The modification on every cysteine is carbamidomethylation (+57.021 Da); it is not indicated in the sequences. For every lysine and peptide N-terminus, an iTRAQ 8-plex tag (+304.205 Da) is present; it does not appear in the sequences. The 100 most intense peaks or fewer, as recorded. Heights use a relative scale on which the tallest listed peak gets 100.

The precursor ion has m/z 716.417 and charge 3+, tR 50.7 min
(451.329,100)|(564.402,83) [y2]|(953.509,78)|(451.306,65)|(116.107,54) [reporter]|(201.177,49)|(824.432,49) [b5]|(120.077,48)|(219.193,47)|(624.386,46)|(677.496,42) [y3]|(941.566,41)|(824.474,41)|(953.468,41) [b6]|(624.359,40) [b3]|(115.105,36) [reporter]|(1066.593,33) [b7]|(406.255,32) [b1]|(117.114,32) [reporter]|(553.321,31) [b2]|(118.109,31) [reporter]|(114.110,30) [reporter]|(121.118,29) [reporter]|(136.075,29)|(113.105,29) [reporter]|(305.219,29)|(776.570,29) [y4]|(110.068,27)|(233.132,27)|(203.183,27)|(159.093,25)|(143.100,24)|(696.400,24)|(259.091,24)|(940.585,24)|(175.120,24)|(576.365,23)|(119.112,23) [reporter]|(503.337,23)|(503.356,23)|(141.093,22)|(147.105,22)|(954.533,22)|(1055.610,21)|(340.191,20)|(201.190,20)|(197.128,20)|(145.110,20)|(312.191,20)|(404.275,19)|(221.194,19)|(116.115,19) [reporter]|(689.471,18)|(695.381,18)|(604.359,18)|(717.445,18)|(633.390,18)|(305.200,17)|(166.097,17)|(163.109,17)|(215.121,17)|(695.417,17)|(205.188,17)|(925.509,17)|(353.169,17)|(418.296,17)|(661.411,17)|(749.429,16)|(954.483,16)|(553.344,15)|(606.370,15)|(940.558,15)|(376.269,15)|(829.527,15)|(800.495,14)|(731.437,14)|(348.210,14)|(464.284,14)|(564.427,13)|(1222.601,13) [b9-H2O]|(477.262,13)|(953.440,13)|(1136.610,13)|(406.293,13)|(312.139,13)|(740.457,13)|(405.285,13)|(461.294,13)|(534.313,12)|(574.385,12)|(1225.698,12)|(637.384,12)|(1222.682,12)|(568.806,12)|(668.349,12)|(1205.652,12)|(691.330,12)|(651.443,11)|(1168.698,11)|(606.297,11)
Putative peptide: TFAAEEISSMVLIK
ID confidence: secure, 99%
Monoisotopic mass: 2146.2169 Da
Share of listed intensity explained: 28%
Backbone bonds with an ion: 9 of 13
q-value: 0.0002
Source protein: Heat shock 70 kDa protein (Ahy_A01g001390, A0A445EN20)
Position in protein: 116-129
Species: Arachis hypogaea
Residues the ladder does not order: A4-E5, S8-M10, I13-K14

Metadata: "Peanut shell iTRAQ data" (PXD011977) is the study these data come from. The sample comes from Arachis hypogaea. Sample conditions: run type: fraction series; material: shell; extract: high-pH reversed-phase peptide fraction; itraq channels: mixed treatment conditions. Enzyme used for proteolysis: trypsin. Acquisition instrument: TripleTOF 5600.